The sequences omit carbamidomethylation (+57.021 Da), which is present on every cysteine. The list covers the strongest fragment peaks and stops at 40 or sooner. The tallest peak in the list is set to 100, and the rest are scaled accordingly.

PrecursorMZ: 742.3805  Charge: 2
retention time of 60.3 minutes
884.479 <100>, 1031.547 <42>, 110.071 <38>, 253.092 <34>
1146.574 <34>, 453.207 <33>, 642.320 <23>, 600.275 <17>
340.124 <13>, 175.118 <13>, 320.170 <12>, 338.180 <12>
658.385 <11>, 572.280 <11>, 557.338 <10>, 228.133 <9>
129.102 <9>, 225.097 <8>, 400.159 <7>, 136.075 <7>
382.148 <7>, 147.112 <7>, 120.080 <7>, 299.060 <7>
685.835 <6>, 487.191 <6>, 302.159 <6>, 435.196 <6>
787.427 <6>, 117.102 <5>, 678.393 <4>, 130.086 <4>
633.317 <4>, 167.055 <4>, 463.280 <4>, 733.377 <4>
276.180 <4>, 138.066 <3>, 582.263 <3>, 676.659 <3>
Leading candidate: LSHDFPETPVSVR
Assignment confidence: 99%
Molecular formula: C66H102N18O21
Monoisotopic mass: 1482.7467 Da
Precursor mass error: -0.2 ppm
Share of listed intensity explained: 85%
Bond coverage: 9 of 12
From protein: Death associated protein 1b (DAPL1, A0A671YTY3)
Residues: 79-91
Organism: Sparus aurata
Measured neutral mass: 1482.746 Da
Stretches of unproven order: P9-V12
Ion assignments: 175.118 is y1 +R; 557.338 is y5; 658.385 is y6 +T; 787.427 is y7 +E; 884.479 is y8 +P; 1031.547 is y9 +F; 1146.574 is y10 +D; 642.320 is y11++ +H; 685.835 is y12++ +S; 338.180 is b3 +LSH; 453.207 is b4 +D; 600.275 is b5 +F; 633.317 is y11-H2O++; 320.170 is b3-H2O; 435.196 is b4-H2O; 582.263 is b5-H2O; 572.280 is a5; 733.377 is precursor-H2O++; 225.097 is int. SH; 253.092 is int. HD; 340.124 is int. SHD; 400.159 is int. HDF; 487.191 is int. SHDF; 110.071 is H immonium; 120.080 is F immonium

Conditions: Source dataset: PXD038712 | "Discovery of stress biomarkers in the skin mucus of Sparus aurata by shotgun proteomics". Sample organism: Sparus aurata. Sample details: material: skin mucus; treatment: hypoxia. Peptides were produced with trypsin as the protease. The mass spectrometer was Q Exactive.